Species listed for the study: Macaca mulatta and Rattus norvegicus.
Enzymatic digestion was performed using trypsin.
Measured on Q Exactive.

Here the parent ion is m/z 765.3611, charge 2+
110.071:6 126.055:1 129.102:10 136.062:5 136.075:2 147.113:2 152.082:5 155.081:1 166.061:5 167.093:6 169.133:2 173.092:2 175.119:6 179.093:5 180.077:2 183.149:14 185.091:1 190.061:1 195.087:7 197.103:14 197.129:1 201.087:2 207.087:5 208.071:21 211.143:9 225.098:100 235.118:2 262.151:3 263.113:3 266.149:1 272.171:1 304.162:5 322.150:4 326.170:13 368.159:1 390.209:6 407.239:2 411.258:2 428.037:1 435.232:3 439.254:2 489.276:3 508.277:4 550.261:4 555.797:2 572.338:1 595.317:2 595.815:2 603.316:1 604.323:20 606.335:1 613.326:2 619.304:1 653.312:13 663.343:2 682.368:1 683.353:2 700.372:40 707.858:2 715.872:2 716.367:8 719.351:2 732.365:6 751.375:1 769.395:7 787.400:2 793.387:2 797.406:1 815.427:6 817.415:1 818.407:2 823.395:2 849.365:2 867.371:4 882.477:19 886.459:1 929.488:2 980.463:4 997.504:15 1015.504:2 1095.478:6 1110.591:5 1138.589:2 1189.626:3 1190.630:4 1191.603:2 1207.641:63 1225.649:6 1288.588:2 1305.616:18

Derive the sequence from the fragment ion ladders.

The precursor appears at m/z 765.3611 with charge 2+; its neutral mass is 1528.708 Da.

y ladder as read from the C-terminus, with water plus a proton (19.018) as the base:
y1 175.119: +156.101 = R
y2 262.151: +87.032 = S
y3 390.209: +128.058 = Q
y4 489.276: +99.067 = V
y5 603.316: +114.040 = N
y6 700.372: +97.056 = P
y7 867.371: +166.999 = S(+79.97)
y9 1095.478: +228.107 = a gap that may be D + L/I, or E + V, or M + P (this step gives no order)
y11 1305.616: +210.138 = a gap that may be L/I + P (this step gives no order)
MH+ - last y ion: 224.10 = a gap that may be H + S (this step gives no order)

b ladder (N-terminus first), start = proton (1.007):
b2 225.098: +224.091 = a gap that may be H + S (this step gives no order)
b3 322.150: +97.052 = P
b4 435.232: +113.082 = L/I
b5 550.261: +115.029 = D
b6 663.343: +113.082 = L/I

That gives <224.091>PLDLS(ph)PNVQSR; these steps do not settle the rest. L is written for L/I.

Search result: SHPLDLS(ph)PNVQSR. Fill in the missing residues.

SH weighs 224.091, for the gap of 224.091.
Calculated mass 1528.704 Da; observed 1528.708 Da.

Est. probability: 99%
Peak assignments:
  175.119 y1
  262.151 y2
  390.209 y3
  489.276 y4
  603.316 y5
  700.372 y6
  867.371 y7
  1095.478 y9
  1305.616 y11
  653.312 y11++
  225.098 b2
  322.150 b3
  435.232 b4
  550.261 b5
  663.343 b6
  682.368 y6-H2O
  769.395 y7-H3PO4
  849.365 y7-H2O
  882.477 y8-H3PO4
  997.504 y9-H3PO4
  1110.591 y10-H3PO4
  555.797 y10-H3PO4++
  1207.641 y11-H3PO4
  1288.588 y11-NH3
  604.323 y11-H3PO4++
  207.087 b2-H2O
  732.365 b7-H3PO4
  197.103 a2
  407.239 a4
  716.367 prec-H3PO4++
  183.149 int(PL-CO)
  211.143 int(PL)
  235.118 int(HP)
  326.170 int(PLD)
  439.254 int(PLDL)
  110.071 imm. H